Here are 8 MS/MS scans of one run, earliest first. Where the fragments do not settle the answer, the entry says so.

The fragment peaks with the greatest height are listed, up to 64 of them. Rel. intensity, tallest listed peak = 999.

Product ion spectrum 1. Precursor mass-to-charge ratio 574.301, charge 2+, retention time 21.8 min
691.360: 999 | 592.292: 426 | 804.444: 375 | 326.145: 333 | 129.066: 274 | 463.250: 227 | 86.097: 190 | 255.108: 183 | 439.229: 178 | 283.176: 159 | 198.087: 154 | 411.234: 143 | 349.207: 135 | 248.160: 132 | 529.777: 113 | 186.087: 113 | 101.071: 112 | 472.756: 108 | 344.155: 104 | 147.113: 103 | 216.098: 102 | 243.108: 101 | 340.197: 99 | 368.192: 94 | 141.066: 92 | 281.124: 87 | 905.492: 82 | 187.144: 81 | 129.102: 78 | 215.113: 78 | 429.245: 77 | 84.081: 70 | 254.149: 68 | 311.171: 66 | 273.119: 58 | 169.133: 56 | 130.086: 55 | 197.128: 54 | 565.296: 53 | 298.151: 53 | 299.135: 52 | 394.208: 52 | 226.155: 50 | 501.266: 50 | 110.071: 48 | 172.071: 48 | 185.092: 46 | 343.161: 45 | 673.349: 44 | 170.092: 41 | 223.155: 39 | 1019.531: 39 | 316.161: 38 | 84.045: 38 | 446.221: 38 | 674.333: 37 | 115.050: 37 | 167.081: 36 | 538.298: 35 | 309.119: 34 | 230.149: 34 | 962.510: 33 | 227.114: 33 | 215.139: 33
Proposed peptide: AGGGTIVENTTK (0.99)
Cleavages seen: 10 of 11
Measured neutral mass: 1146.587 Da
Residues whose order the peaks leave open: A1-G2
Explained peaks: 147.113 -> y1 +K, 248.160 -> y2 +T, 349.207 -> y3 +T, 463.250 -> y4 +N, 592.292 -> y5 +E, 691.360 -> y6 +V, 804.444 -> y7 +I, 905.492 -> y8 +T, 962.510 -> y9 +G, 1019.531 -> y10 +G, 129.066 -> b2 +AG, 186.087 -> b3 +G, 243.108 -> b4 +G, 344.155 -> b5 +T, 129.102 -> y1-18, 130.086 -> y1-17, 230.149 -> y2-18, 446.221 -> y4-17, 673.349 -> y6-18, 674.333 -> y6-17, 472.756 -> y9-18(2+), 501.266 -> y10-18(2+), 529.777 -> y11-18(2+), 326.145 -> b5-18, 439.229 -> b6-18, 538.298 -> b7-18, 101.071 -> a2, 215.113 -> a4, 316.161 -> a5, 565.296 -> precursor-18(2+), 115.050 -> internal-GG, 172.071 -> internal-GGG, 187.144 -> internal-TI-28, 197.128 -> internal-TI-18, 198.087 -> internal-NT-18, 215.139 -> internal-TI, 216.098 -> internal-NT, 273.119 -> internal-GGGT, 343.161 -> internal-VEN, 84.045 -> Imm-E-18, 84.081 -> Imm-K-17, 86.097 -> Imm-L/I

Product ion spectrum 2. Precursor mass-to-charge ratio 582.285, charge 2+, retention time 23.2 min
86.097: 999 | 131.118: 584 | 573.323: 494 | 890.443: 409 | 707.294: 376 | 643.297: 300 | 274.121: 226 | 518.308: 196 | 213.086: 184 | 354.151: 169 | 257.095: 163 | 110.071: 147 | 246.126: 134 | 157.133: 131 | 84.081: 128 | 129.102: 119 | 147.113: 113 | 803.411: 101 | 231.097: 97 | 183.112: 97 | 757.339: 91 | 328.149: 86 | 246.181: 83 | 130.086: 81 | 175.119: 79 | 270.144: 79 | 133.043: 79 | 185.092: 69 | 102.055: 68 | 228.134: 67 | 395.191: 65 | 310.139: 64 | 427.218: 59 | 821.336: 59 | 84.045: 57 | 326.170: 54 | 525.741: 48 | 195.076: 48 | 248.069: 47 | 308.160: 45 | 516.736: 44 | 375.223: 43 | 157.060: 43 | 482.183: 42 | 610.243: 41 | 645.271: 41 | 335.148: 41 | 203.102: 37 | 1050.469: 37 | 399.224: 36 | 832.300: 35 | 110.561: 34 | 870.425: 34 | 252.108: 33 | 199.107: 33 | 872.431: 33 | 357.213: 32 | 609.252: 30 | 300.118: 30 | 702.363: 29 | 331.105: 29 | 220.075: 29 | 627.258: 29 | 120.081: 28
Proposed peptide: LC[Carbamidomethyl]STEPTEVK (0.99)
Cleavages seen: 8 of 9
Measured neutral mass: 1162.555 Da
Residues whose order the peaks leave open: P6-T7
Explained peaks: 147.113 -> y1 +K, 246.181 -> y2 +V, 375.223 -> y3 +E, 573.323 -> y5 +PT, 702.363 -> y6 +E, 803.411 -> y7 +T, 890.443 -> y8 +S, 1050.469 -> y9 +C[Carbamidomethyl], 525.741 -> y9(2+), 274.121 -> b2 +LC[Carbamidomethyl], 129.102 -> y1-18, 130.086 -> y1-17, 357.213 -> y3-18, 872.431 -> y8-18, 516.736 -> y9-18(2+), 246.126 -> a2, 310.139 -> internal-TEP-18, 328.149 -> internal-TEP, 427.218 -> internal-PTEV, 84.045 -> Imm-E-18, 84.081 -> Imm-K-17, 86.097 -> Imm-L/I, 102.055 -> Imm-E, 133.043 -> Imm-C(cam)
Probably co-isolated: ETLNPQM[Oxidation]C[Carbamidomethyl]R/2 at m/z 582.76, with 175.119 -> y1, 231.097 -> b2, 335.148 -> y2, 482.183 -> y3, 610.243 -> y4, 707.294 -> y5, 821.336 -> y6

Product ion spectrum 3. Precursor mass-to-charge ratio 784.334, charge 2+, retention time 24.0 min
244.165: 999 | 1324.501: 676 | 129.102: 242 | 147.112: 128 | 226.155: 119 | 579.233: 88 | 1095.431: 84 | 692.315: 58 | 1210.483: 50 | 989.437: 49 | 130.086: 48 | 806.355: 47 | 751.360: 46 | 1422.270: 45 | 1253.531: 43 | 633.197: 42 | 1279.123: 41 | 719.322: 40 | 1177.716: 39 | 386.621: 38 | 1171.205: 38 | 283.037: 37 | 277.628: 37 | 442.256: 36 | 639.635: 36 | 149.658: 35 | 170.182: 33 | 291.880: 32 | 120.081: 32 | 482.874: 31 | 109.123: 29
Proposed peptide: FRC[Carbamidomethyl]DINC[Carbamidomethyl]ENDPK (0.99)
Cleavages seen: 6 of 11
Measured neutral mass: 1566.653 Da
Residues whose order the peaks leave open: F1-D4, C7-E8, N9-D10
Explained peaks: 147.112 -> y1 +K, 244.165 -> y2 +P, 989.437 -> y8, 579.233 -> b4, 692.315 -> b5 +I, 806.355 -> b6 +N, 1095.431 -> b8 +C[Carbamidomethyl]E, 1324.501 -> b10 +ND, 129.102 -> y1-18, 130.086 -> y1-17, 226.155 -> y2-18, 120.081 -> Imm-F

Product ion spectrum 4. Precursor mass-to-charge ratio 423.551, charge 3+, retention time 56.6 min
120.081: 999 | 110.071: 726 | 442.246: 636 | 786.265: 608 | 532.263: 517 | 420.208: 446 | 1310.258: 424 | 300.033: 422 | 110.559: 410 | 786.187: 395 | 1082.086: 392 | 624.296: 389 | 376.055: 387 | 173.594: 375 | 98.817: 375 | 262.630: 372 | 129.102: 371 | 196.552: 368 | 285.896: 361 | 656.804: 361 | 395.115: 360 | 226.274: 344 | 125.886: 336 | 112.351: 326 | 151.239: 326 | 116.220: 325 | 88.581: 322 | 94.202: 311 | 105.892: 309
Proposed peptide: RGFGNIGFDTGK (0.90)
Cleavages seen: 3 of 11
Measured neutral mass: 1267.631 Da
Residues whose order the peaks leave open: R1-N5, G7-F8, D9-K12
Explained peaks: 420.208 -> y4, 624.296 -> y6 +GF, 532.263 -> b5, 129.102 -> y1-18, 120.081 -> Imm-F

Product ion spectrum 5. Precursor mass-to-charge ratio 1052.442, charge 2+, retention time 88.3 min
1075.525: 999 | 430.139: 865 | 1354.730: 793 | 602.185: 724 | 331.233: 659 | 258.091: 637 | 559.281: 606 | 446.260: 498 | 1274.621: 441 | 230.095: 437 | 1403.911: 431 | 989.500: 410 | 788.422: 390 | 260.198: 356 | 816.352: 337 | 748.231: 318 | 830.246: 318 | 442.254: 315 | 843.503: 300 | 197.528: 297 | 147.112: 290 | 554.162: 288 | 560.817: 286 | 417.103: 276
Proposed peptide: [Acetyl]-ADPC[Carbamidomethyl]GDGDAQSAEDQVDALK (0.90)
Cleavages seen: 7 of 19
Measured neutral mass: 2102.869 Da
Residues whose order the peaks leave open: A1-D8, A9-Q10, S11-E13, D14-V16
Explained peaks: 147.112 -> y1 +K, 260.198 -> y2 +L, 331.233 -> y3 +A, 446.260 -> y4 +D, 788.422 -> y7 +DQV, 1075.525 -> y10 +SAE, 1274.621 -> y12 +AQ, 430.139 -> internal-DPC[Carbamidomethyl]G, 602.185 -> internal-PC[Carbamidomethyl]GDGD

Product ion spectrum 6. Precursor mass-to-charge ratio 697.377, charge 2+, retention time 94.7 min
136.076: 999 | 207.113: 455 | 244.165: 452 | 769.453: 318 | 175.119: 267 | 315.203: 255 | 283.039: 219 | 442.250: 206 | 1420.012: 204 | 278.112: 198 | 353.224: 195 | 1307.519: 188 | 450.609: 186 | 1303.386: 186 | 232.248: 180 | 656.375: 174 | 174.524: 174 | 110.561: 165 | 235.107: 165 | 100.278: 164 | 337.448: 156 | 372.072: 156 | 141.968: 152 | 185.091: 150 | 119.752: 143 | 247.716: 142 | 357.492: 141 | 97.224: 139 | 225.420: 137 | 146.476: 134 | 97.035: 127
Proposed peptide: AYYNLLNQVAPK (0.90)
Cleavages seen: 5 of 11
Measured neutral mass: 1392.739 Da
Residues whose order the peaks leave open: A1-Y2, Y3-L5, N7-V9, P11-K12
Explained peaks: 244.165 -> y2 +PK, 315.203 -> y3 +A, 656.375 -> y6 +NQV, 769.453 -> y7 +L, 235.107 -> b2 +AY, 207.113 -> a2, 278.112 -> internal-YN, 136.076 -> Imm-Y

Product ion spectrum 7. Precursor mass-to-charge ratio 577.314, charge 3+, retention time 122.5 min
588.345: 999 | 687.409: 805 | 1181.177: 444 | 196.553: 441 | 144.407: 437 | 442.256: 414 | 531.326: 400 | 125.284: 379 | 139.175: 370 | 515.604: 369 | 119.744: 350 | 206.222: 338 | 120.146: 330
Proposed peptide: TC[Carbamidomethyl]DVAVVGAGIVGLATAR (0.60)
Measured neutral mass: 1728.920 Da
Explained peaks: 531.326 -> y5, 588.345 -> y6 +G, 687.409 -> y7 +V

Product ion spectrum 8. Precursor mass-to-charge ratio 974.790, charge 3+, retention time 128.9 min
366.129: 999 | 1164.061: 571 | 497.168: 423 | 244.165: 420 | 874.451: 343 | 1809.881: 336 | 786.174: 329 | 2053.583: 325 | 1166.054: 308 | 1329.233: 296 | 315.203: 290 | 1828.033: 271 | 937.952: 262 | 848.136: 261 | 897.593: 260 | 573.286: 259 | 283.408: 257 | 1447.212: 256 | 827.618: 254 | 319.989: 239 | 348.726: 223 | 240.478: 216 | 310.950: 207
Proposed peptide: SDYMVGSYGPRPAEYDFLTTVEEAPK (0.90)
Cleavages seen: 7 of 25
Measured neutral mass: 2921.348 Da
Residues whose order the peaks leave open: S1-Y3, G6-L18, T19-V21, P25-K26
Explained peaks: 244.165 -> y2 +PK, 315.203 -> y3 +A, 573.286 -> y5 +EE, 874.451 -> y8 +TTV, 1164.061 -> y21(2+), 366.129 -> b3 +SDY, 497.168 -> b4 +M

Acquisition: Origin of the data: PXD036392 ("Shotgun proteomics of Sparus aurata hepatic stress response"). Derived from Sparus aurata. Conditions of this sample: material: liver; trial: net handling; time: 45 days. Proteins were proteolysed with trypsin. Instrument for these spectra: Q Exactive.